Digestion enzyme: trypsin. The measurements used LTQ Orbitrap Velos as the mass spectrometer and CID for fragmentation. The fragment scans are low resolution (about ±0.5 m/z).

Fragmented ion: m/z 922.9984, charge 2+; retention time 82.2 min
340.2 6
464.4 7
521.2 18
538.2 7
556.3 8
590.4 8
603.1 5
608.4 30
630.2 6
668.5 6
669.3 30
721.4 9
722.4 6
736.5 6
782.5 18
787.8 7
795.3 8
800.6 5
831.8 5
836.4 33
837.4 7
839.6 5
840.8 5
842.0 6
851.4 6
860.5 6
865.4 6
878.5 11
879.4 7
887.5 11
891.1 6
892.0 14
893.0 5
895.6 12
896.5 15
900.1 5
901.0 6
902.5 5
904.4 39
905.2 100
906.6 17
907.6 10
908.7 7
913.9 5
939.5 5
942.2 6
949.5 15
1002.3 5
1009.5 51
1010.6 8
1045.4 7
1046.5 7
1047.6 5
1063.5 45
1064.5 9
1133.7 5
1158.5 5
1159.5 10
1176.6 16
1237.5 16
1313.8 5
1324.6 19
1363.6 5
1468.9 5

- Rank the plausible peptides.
  (ac)-ALLTDLLNLDLSGSTEK
ID confidence: near certain
Alternative assignments: n/a

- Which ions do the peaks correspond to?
  464.4 = y4, 521.2 = y5, 608.4 = y6, 721.4 = y7, 836.4 = y8, 949.5 = y9, 1063.5 = y10, 1176.6 = y11, 340.2 = b3, 556.3 = b5, 669.3 = b6, 782.5 = b7, 896.5 = b8, 1009.5 = b9, 1237.5 = b11, 1324.6 = b12, 1468.9 = b14, 590.4 = y6-H2O, 1045.4 = y10-H2O, 1046.5 = y10-NH3, 1158.5 = y11-H2O, 1159.5 = y11-NH3, 538.2 = b5-H2O, 878.5 = b8-H2O, 1363.6 = b13-H2O, 837.4 = y8+i, 1010.6 = b9+i, 1047.6 = y10-NH3+i, 1064.5 = y10+i